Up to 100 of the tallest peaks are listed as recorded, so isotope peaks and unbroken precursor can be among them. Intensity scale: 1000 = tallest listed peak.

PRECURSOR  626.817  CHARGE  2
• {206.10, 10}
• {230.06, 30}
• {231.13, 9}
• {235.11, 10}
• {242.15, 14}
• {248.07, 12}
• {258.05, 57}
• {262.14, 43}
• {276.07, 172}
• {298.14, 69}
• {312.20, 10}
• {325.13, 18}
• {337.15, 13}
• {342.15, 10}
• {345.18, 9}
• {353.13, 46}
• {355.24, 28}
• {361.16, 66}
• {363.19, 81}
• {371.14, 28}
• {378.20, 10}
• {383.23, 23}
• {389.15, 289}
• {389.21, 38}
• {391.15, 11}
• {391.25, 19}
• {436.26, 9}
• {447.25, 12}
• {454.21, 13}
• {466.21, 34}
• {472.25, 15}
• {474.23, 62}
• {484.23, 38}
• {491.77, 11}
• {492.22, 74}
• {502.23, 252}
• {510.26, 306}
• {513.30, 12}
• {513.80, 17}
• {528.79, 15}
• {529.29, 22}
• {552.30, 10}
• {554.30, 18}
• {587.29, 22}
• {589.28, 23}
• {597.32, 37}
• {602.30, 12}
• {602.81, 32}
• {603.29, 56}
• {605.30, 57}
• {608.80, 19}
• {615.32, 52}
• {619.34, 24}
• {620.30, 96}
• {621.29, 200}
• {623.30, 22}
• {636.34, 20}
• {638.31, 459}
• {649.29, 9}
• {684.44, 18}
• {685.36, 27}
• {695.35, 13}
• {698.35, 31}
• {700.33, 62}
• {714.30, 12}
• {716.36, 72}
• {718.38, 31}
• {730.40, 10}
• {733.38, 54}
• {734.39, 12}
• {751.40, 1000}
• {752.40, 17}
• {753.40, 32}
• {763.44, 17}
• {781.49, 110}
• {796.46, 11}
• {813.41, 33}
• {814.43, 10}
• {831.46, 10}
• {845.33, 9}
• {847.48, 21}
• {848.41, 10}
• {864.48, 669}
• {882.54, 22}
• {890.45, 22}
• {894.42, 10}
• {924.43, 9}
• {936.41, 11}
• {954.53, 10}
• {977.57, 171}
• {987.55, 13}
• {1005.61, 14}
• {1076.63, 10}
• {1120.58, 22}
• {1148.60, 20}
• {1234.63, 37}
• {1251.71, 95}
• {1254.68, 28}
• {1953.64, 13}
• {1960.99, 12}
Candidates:
1. (+27.99)-SC(+57.02)LLLQFTDK (moderate, 80%)
2. S(+27.99)C(+57.02)LLLQFTDK (very low, 5%)
The peaks do not settle the modification site.
Annotated peaks (first sequence): 242.15 LQ internal | 248.07 a2 | 258.05 b2-H2O | 262.14 y2 | 276.07 b2 | 345.18 y3-H2O | 355.24 LLQ internal | 361.16 a3 | 363.19 y3 | 371.14 b3-H2O | 389.15 b3 | 484.23 b4-H2O | 502.23 b4 | 510.26 y4 | 615.32 b5 | 620.30 y5-H2O | 621.29 y5-NH3 | 638.31 y5 | 733.38 y6-H2O | 734.39 y6-H2O+i | 751.40 y6 | 752.40 y6+i | 864.48 y7 | 890.45 b7 | 977.57 y8 | 1120.58 y9-NH3

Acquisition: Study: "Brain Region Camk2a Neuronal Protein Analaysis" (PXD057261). The biological material was derived from Mus musculus. Brain tissue sonicated in urea/SDS lysis buffer, lipid and nucleic acid removal, pre-clearing, enrichment of azide-labelled proteins on DBCO agarose beads, digestion, desalting; nanoElute C18 25 cm, 32 min gradient, timsTOF Pro DDA-PASEF. Recorded for this sample: extract: BONCAT-labelled protein enrichment (DBCO beads). Digested with trypsin. The instrument in this experiment was timsTOF Pro.